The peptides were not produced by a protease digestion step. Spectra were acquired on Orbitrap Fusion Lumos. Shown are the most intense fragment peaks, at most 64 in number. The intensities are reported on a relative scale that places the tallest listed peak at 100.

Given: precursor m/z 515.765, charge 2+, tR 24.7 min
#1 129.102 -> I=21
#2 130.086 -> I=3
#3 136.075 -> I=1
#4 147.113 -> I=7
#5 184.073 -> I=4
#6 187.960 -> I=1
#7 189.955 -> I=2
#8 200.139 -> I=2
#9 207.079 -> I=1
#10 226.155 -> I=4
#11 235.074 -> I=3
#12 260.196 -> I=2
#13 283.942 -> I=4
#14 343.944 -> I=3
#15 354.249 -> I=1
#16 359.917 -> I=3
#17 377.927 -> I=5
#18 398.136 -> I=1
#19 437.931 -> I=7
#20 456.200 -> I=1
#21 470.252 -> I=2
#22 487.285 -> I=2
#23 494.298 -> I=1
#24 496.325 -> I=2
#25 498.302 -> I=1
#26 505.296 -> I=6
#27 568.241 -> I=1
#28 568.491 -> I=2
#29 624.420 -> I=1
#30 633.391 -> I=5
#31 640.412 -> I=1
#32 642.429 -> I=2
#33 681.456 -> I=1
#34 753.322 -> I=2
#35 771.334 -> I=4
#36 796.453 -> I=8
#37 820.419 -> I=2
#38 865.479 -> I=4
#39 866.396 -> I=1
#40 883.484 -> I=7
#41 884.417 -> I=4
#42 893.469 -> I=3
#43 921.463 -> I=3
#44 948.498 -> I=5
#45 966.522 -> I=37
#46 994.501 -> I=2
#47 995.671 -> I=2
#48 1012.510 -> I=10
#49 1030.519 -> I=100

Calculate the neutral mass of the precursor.
1029.515 Da, found by subtracting 1.00728 from the m/z and multiplying the difference by 2.

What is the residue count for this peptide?
Residue count: 9.

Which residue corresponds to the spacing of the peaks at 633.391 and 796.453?
A difference of 163.062 is observed; it matches tyrosine (Y), residue mass 163.063.

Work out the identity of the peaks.
147.113 -> y1 | 260.196 -> y2 | 505.296 -> y5 | 633.391 -> y6 | 796.453 -> y7 | 883.484 -> y8 | 235.074 -> b2 | 398.136 -> b3 | 771.334 -> b7 | 884.417 -> b8 | 129.102 -> y1-H2O | 130.086 -> y1-NH3 | 487.285 -> y5-H2O | 865.479 -> y8-H2O | 753.322 -> b7-H2O | 820.419 -> b8-CH4SO | 207.079 -> a2 | 1030.519 -> prec | 136.075 -> Imm-Y

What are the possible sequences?
M(+15.99)SYKGSTLK (prob. 99%)

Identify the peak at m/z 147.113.
mz=147.113; ion=y1; description=the last residue (K), charge 1+

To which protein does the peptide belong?
Folliculin-interacting protein 1 (FNIP1, Q8TF40), residues 139 to 147; the same sequence is also encoded elsewhere (other genes: 1).

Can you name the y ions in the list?
y1, y2, y5, y6, y7 and y8.

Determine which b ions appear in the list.
b2, b3, b7 and b8.